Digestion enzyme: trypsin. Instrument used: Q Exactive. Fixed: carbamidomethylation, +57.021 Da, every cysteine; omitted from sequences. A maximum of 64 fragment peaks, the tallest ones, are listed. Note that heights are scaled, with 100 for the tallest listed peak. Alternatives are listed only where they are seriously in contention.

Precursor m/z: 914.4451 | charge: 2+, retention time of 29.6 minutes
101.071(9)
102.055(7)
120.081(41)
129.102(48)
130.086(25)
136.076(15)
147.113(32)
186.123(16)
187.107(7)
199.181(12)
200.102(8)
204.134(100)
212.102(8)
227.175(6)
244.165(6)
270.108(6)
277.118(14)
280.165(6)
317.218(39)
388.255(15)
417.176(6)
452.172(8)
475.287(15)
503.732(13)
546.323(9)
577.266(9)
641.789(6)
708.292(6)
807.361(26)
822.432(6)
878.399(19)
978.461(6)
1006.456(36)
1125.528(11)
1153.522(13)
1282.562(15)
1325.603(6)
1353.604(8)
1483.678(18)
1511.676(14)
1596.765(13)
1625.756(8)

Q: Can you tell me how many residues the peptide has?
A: 17 residues.

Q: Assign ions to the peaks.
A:
147.113 → y1 +K
204.134 → y2 +G
317.218 → y3 +L
388.255 → y4 +A
475.287 → y5 +S
546.323 → y6 +A
822.432 → y8 +FE
708.292 → b6
807.361 → b7 +V
878.399 → b8 +A
1006.456 → b9 +Q
503.732 → b9++
1153.522 → b10 +F
577.266 → b10++
1282.562 → b11 +E
641.789 → b11++
1353.604 → b12 +A
1511.676 → b14 +SA
129.102 → y1-H2O
130.086 → y1-NH3
186.123 → y2-H2O
187.107 → y2-NH3
978.461 → a9
1125.528 → a10
1325.603 → a12
1483.678 → a14
200.102 → int. AQ
277.118 → int. FE
101.071 → imm Q
102.055 → imm E
120.081 → imm F
136.076 → imm Y

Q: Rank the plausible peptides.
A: DSGREYVAQFEASALGK - very strong, 99%

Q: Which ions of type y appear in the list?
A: y1, y2, y3, y4, y5, y6 and y8.

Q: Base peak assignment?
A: Peak m/z 204.134 -> y2: the last 2 residues (GK), charge 1+.